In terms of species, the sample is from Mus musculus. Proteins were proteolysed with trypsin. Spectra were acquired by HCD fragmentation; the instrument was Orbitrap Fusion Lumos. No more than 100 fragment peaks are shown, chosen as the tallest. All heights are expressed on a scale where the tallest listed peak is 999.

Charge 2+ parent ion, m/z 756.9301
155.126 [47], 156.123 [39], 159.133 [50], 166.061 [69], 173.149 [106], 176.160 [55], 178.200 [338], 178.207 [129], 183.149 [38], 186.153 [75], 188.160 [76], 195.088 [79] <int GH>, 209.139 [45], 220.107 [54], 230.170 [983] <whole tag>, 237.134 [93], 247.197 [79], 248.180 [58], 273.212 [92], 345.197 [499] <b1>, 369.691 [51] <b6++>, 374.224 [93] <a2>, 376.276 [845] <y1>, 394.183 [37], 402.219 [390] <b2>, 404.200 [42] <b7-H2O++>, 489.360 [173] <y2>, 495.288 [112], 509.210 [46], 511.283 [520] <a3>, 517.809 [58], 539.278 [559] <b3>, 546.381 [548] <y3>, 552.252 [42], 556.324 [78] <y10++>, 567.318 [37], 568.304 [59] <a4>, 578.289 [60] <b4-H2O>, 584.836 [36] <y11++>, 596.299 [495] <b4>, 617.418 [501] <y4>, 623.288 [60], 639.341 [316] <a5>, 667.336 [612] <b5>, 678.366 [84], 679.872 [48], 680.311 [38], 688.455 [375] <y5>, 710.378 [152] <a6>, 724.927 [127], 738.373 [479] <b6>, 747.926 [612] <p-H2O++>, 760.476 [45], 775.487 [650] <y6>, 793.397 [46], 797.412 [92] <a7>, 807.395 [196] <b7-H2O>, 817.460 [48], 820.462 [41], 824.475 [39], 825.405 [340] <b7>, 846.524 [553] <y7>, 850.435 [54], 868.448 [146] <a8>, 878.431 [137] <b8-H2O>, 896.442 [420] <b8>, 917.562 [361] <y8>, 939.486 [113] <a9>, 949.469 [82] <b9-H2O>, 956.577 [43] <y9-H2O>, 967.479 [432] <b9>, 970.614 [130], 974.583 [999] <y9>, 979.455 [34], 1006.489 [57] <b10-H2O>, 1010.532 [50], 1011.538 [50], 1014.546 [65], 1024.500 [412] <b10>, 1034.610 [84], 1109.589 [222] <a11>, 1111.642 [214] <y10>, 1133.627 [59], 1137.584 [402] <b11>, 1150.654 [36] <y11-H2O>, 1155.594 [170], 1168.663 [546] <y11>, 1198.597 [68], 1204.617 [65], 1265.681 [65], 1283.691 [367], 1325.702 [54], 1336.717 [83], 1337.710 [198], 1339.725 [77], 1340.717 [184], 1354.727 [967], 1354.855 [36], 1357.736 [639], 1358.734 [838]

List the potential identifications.
  [+229.1629]-N[+0.9840]GHGAASAAGLK[+229.1629] (0.99)

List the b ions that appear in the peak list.
b1, b2, b3, b4, b5, b6, b7, b8, b9, b10 and b11.

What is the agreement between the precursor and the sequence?
The m/z calculates to 756.9304, so the error is -0.4 ppm.